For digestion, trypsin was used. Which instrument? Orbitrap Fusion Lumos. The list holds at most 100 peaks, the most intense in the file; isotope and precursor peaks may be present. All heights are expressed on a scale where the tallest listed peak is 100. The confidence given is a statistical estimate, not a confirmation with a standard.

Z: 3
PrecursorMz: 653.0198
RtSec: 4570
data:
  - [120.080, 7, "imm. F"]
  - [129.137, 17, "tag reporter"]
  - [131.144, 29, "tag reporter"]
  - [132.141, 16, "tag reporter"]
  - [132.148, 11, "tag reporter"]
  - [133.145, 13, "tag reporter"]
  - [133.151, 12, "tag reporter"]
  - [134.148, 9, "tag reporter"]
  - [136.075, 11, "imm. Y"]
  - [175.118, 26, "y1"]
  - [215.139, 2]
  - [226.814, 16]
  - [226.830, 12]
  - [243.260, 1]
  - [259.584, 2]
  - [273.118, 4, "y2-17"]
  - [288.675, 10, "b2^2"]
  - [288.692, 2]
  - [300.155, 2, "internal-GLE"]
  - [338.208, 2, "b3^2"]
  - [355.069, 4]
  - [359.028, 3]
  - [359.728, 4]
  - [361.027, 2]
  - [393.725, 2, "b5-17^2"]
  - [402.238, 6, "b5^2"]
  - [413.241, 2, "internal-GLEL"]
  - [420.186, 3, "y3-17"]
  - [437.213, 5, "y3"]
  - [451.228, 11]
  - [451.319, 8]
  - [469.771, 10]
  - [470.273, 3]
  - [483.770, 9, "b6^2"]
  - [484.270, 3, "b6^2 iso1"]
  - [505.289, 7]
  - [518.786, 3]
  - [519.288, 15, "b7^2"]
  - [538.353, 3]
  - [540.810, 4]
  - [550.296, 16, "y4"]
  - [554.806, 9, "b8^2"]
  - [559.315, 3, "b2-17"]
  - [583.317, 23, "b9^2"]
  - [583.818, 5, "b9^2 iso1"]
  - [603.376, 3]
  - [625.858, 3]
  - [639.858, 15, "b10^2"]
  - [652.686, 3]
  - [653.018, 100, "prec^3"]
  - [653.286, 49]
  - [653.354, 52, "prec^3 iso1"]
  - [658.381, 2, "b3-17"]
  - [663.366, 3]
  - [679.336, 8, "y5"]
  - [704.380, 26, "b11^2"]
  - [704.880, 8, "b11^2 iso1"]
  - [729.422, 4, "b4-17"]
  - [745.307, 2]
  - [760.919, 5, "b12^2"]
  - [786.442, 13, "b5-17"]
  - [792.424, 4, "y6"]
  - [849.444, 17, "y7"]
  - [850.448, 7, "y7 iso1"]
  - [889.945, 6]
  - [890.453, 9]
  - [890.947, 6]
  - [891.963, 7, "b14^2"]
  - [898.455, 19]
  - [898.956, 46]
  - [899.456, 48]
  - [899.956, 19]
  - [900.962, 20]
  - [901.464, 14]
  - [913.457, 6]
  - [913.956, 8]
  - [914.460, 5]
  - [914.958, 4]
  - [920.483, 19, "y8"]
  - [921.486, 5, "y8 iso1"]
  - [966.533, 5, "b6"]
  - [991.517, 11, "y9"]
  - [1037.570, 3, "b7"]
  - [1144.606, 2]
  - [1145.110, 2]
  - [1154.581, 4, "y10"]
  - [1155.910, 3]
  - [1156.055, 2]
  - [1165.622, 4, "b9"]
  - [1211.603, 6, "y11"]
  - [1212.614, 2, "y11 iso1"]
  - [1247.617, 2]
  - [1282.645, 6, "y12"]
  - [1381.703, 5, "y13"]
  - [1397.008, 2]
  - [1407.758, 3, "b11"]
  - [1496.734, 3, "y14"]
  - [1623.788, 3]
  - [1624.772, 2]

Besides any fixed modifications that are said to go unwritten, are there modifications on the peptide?
Yes, the peptide bears a TMTpro tag on the N-terminus.

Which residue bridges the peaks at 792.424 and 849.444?
Subtraction gives 57.020, which matches the residue mass of glycine (G) (57.021).

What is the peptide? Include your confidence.
(tmtpro)-RDVAGYAAGLELFDR - firm

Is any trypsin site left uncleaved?
Count: 1. Location: after R1.

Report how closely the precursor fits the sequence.
The calculated m/z comes out at 653.0203, for an error of -0.7 ppm.

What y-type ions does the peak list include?
y1, y3, y4, y5, y6, y7, y8, y9, y10, y11, y12, y13 and y14.